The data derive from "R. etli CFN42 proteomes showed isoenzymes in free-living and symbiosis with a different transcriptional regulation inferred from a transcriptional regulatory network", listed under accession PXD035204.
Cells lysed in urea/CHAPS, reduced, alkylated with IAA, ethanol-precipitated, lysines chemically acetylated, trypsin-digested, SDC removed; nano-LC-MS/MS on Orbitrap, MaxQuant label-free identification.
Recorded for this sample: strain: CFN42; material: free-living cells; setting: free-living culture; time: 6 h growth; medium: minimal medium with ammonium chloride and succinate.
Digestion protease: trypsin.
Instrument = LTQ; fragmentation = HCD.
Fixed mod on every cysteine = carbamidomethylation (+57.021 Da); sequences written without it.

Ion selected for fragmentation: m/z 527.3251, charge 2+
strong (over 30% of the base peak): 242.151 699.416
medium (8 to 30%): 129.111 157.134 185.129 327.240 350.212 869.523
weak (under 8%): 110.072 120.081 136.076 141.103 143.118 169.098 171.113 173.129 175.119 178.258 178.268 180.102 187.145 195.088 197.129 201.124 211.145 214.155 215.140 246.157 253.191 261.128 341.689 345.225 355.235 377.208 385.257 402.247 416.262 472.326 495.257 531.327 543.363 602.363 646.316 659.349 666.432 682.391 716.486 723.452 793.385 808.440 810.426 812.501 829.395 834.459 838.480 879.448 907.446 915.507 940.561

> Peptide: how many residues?
Residue count: 11.

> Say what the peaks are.
141.10 [int(PA-28)]; 143.12 [int(GL-28)]; 157.13 [a2]; 169.10 [int(PA)]; 171.11 [int(GL)]; 175.12 [y1]; 185.13 [b2]; 211.15 [int(LP)]; 214.16 [a3]; 242.15 [b3]; 246.16 [y2]; 327.24 [a4]; 345.23 [y3]; 350.21 [y7^2]; 355.24 [b4]; 531.33 [y5]; 602.36 [y6]; 682.39 [y7-17]; 699.42 [y7]; 812.50 [y8]; 869.52 [y9]; 940.56 [y10]

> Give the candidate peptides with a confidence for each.
- LAGLPASVVAR (99%)

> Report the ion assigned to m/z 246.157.
The peak at m/z 246.157 belongs to y2, i.e. the last 2 residues (AR), charge 1+.